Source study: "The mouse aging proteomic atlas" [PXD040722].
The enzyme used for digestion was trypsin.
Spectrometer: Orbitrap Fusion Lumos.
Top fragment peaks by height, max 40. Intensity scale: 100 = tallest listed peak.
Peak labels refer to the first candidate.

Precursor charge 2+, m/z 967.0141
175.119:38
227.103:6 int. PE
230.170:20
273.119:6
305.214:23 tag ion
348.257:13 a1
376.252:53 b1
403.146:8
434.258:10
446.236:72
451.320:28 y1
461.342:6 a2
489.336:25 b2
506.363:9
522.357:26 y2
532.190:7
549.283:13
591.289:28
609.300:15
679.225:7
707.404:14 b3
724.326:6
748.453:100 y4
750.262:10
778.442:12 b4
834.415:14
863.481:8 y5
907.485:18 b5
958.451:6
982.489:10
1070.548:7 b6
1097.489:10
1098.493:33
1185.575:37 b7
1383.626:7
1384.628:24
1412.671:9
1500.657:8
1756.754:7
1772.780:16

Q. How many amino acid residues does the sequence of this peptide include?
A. 11 amino acid residues.

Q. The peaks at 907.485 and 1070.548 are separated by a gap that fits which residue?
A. The observed gap, 163.063, agrees with the residue mass of tyrosine (Y), 163.063.

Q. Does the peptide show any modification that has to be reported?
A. Modified: yes (a TMTpro tag on the N-terminus, dioxidation on W3 and a TMTpro tag on K11).

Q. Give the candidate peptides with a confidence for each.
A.
  (tmtpro)-AIW(diox)AEYDPEAK(tmtpro) [90%]